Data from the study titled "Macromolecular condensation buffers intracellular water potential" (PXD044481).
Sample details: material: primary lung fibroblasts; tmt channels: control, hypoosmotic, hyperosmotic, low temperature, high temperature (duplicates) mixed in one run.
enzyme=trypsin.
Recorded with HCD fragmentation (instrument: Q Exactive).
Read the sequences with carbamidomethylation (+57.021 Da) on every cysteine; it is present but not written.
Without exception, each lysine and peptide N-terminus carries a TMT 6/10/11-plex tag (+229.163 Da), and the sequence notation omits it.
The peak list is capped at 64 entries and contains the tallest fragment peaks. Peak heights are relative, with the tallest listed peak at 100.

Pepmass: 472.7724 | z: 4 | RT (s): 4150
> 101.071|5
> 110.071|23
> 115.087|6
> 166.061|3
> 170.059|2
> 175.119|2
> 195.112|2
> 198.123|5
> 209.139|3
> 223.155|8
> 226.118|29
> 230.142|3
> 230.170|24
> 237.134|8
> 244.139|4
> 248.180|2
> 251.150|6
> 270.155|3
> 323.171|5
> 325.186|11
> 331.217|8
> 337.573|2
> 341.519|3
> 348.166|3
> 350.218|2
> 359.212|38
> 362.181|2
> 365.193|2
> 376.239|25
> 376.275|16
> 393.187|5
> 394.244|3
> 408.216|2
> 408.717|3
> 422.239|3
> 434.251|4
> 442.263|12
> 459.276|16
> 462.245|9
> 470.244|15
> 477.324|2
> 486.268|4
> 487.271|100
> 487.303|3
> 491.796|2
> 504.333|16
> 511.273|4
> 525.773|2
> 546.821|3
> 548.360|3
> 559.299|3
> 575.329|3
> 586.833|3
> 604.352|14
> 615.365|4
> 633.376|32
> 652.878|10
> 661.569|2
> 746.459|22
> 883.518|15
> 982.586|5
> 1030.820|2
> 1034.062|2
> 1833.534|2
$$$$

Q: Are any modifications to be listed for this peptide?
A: None to report.

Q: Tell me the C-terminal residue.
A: K (lysine).

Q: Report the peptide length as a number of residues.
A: 12 residues.

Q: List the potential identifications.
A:
#1 EQPPPQVHIEQK (0.99)

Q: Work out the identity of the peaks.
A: 376.28 = y1; 504.33 = y2; 633.38 = y3; 746.46 = y4; 883.52 = y5; 442.26 = y5^2+; 982.59 = y6; 491.80 = y6^2+; 604.35 = y8^2+; 652.88 = y9^2+; 359.21 = b1; 487.27 = b2; 487.30 = y2-NH3; 615.37 = y3-H2O; 546.82 = y7-H2O^2+; 470.24 = b2-NH3; 331.22 = a1; 459.28 = a2; 195.11 = internal-PP; 198.12 = internal-QP-CO; 209.14 = internal-VH-CO; 223.16 = internal-HI-CO; 226.12 = internal-QP; 237.13 = internal-VH; 251.15 = internal-HI; 323.17 = internal-QPP; 325.19 = internal-PQV; 350.22 = internal-VHI; 365.19 = internal-QVH; 422.24 = internal-PPQV; 462.25 = internal-PQVH; 559.30 = internal-PPQVH; 575.33 = internal-PQVHI; 101.07 = imm(Q); 110.07 = imm(H); 230.17 = intact tag

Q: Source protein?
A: Extracellular matrix protein 1 (Ecm1, Q61508), residues 121 to 132 (not unique: other genes encoding it, 2).